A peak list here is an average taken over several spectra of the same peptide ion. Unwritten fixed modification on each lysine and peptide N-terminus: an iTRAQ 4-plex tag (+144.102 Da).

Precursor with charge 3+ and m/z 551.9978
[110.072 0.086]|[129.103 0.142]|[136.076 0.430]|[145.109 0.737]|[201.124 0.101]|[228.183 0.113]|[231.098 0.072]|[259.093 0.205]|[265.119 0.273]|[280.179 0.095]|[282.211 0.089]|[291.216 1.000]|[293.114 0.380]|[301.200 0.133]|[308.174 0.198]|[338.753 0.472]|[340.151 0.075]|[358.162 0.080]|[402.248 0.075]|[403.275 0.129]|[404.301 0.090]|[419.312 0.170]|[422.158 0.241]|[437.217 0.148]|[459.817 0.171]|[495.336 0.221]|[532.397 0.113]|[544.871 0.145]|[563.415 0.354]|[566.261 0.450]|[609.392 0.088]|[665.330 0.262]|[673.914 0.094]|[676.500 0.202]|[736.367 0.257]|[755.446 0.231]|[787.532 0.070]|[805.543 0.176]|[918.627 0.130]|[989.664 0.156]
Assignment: YEEVALEIKK
Conf.: 99%
Fragment annotation: y1+ at 291.216 | y2+ at 563.415 | y2++ at 282.211 | y3+ at 676.500 | y3++ at 338.753 | y4+ at 805.543 | y4++ at 403.275 | y5+ at 918.627 | y5++ at 459.817 | y6+ at 989.664 | y6++ at 495.336 | y7++ at 544.871 | y8++ at 609.392 | y9++ at 673.914 | b1+ at 308.174 | b2+ at 437.217 | b3+ at 566.261 | b4+ at 665.330 | b5+ at 736.367 | y4-H2O+ at 787.532 | a1+ at 280.179 | internal-EE-CO at 231.098 | internal-EE at 259.093 | internal-EEV-H2O at 340.151 | internal-EEV at 358.162 | immonium Y at 136.076 | tag ion at 145.109

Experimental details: The analysed material came from Plasmodium falciparum. Which fragmentation method? HCD.